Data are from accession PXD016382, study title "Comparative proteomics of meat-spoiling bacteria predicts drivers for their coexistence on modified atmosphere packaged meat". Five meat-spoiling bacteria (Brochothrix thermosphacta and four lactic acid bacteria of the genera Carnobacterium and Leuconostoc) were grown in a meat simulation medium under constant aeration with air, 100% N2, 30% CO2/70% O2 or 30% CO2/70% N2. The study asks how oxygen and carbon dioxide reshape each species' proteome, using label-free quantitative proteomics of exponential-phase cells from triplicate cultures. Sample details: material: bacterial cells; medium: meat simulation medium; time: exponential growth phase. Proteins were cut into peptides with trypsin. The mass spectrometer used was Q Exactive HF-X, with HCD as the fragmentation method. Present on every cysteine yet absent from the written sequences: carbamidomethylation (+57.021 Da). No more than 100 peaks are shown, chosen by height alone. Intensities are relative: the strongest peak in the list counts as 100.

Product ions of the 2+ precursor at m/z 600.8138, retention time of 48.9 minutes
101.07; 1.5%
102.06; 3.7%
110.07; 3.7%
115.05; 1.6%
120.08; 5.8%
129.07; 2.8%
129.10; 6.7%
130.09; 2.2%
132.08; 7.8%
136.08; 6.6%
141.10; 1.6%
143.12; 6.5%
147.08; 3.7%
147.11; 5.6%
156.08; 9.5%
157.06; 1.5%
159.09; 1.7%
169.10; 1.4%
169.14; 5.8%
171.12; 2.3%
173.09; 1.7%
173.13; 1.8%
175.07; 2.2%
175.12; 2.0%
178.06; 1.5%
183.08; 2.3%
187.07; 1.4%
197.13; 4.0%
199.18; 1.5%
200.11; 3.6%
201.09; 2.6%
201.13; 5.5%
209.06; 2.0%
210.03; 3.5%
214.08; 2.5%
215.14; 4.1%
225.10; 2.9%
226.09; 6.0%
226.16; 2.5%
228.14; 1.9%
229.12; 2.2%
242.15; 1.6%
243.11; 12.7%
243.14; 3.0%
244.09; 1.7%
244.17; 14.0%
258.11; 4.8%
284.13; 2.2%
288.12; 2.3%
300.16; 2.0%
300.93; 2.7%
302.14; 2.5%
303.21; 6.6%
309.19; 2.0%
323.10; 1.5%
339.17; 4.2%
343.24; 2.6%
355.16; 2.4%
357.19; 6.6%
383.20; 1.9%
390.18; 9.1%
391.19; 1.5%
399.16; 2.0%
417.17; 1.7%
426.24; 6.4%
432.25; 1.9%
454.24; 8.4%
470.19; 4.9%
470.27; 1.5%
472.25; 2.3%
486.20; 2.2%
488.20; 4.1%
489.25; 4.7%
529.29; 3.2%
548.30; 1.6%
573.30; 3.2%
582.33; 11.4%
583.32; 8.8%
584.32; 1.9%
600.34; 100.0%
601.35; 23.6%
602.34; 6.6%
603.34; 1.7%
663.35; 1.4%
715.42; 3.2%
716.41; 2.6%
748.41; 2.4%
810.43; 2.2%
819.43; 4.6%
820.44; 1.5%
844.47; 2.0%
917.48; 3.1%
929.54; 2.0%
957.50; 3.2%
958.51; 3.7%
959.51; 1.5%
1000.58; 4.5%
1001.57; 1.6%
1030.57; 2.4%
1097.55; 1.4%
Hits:
* NQNEILVFSH (confidence 0.99)
Mods: none | Calculated mass: 1199.5935 Da | Intensity explained: 16% | Bond coverage: 7 of 9 | Order not shown by the fragments: N1-Q2
What each peak is: 101.07 -> imm(Q), 102.06 -> imm(E), 110.07 -> imm(H), 120.08 -> imm(F), 156.08 -> y1, 225.10 -> b2-H2O, 226.09 -> b2-NH3, 243.11 -> b2, 390.18 -> y3, 391.19 -> y3 13C, 486.20 -> b4, 489.25 -> y4, 715.42 -> y6, 844.47 -> y7, 958.51 -> b8, 959.51 -> b8 13C